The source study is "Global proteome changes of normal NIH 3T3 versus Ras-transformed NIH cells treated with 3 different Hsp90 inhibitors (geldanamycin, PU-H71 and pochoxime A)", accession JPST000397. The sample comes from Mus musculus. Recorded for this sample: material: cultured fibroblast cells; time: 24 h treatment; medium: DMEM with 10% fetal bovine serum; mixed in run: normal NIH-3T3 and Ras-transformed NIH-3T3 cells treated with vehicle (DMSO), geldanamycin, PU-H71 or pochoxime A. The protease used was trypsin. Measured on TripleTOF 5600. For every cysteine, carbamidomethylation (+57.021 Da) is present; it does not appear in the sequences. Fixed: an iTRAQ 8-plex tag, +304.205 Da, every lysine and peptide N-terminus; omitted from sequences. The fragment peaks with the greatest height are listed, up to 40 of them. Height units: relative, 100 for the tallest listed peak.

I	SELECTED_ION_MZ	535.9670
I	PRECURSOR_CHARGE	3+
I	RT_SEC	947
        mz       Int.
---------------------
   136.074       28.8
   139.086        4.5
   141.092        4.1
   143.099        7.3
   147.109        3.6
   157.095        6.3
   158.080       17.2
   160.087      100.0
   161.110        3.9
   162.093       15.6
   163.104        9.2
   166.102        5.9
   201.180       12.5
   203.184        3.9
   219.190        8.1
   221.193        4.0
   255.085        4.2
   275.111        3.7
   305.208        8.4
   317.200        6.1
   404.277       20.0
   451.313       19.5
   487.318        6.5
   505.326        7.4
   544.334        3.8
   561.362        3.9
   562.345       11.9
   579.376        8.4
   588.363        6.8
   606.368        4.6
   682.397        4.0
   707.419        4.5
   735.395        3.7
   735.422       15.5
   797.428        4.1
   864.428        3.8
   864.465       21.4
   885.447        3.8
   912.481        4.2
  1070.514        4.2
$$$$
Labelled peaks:
mz,ion
451.313,y1
579.376,y2
404.277,b1
505.326,b2
606.368,b3
735.422,b4
864.465,b5
561.362,y2-H2O
562.345,y2-NH3
487.318,b2-H2O
588.363,b3-H2O
707.419,a4
136.074,immonium Y
305.208,tag ion
Putative peptide: VTTEEYQK
Match confidence: 99%
PTMs: only the fixed ones; Chemical formula: C57[13C]14H116N16[15N]2O23; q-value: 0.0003; Precursor neutral mass: 1604.879 Da